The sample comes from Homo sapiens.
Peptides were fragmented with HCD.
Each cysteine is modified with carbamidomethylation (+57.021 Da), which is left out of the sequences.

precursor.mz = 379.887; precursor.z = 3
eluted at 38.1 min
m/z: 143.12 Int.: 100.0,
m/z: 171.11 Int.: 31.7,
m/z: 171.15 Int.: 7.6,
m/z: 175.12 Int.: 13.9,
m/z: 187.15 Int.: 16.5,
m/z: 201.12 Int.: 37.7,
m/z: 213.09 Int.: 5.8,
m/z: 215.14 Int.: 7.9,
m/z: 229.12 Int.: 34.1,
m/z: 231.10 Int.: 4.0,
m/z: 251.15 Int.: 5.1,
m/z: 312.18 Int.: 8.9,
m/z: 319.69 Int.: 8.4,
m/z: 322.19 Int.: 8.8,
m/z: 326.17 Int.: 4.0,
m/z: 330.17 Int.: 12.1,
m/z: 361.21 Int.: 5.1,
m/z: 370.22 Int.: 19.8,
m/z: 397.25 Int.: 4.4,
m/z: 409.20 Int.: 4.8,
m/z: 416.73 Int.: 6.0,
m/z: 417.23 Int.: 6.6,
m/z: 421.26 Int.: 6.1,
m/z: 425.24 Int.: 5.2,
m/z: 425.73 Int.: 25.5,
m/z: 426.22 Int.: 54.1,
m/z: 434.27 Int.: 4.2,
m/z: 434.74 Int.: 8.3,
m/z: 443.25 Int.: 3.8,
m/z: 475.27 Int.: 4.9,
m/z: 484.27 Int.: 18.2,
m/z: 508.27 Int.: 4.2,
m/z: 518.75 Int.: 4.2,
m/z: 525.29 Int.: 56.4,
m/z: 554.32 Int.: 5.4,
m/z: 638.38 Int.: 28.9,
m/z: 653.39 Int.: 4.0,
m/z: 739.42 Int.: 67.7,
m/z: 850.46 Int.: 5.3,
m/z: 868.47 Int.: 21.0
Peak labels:
ion	m/z
y(1)	175.12
y(3)	426.22
y(4)	525.29
y(5)	638.38
y(5)++	319.69
y(6)	739.42
y(6)++	370.22
y(7)	868.47
y(7)++	434.74
y(8)++	484.27
b(2)	171.11
y(3)-NH3	409.20
y(4)-NH3	508.27
y(6)-H2O++	361.21
y(7)-H2O	850.46
y(7)-H2O++	425.73
y(8)-H2O++	475.27
a(2)	143.12
int TL-CO	187.15
int VE-CO	201.12
int ET-H2O	213.09
int TL	215.14
int VE	229.12
int ET	231.10
int VET	330.17
int VETL	443.25
ID: AVVETLVNHR (99%)
Molecular formula: C49H84N16O15 | Calculated monoisotopic mass: 1136.6302 Da | Intensity explained: 88% | Source protein: Sorting nexin-1 (SNX1, Q13596) | Residues: 328-337 | Organism: Homo sapiens